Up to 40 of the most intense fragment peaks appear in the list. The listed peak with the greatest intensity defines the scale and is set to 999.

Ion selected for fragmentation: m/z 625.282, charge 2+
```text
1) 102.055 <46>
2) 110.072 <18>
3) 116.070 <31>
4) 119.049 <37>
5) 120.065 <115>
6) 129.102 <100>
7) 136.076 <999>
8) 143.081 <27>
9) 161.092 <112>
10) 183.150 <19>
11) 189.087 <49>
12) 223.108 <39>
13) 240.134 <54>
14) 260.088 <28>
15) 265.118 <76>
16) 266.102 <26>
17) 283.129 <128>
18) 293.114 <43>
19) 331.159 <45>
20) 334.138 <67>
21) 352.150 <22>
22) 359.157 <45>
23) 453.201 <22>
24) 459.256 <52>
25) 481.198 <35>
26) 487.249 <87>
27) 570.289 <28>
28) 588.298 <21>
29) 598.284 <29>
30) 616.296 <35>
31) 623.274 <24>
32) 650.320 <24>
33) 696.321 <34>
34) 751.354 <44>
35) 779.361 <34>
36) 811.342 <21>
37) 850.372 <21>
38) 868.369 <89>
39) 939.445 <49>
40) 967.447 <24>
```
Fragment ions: 120.065 (y1), 283.129 (y2), 189.087 (b2), 352.150 (b3), 481.198 (b4), 696.321 (b6), 811.342 (b7), 868.369 (b8), 102.055 (y1-H2O), 265.118 (y2-H2O), 334.138 (b3-H2O), 161.092 (a2), 453.201 (a4), 260.088 (internal SDG), 293.114 (internal YE), 331.159 (internal KSD), 359.157 (internal SDGV), 136.076 (imm(Y))
Candidate sequences:
#1 TSYEKSDGVYT, probability 0.99
Modified residues: none
Molecular formula: C54H80N12O22
Bond coverage: 8 of 10
Order taken from the database: T1-S2, K5-S6

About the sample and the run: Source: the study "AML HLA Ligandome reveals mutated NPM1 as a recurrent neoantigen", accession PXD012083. The sample was sourced from Homo sapiens. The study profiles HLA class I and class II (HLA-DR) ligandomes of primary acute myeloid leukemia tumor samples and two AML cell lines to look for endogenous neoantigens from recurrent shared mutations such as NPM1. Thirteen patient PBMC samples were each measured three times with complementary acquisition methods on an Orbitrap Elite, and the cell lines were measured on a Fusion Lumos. Sample conditions: material: peripheral blood mononuclear cells; clinical group: acute myeloid leukemia; extract: HLA-bound peptides (immunoprecipitation). No protease was added before measurement. The fragmentation method was HCD.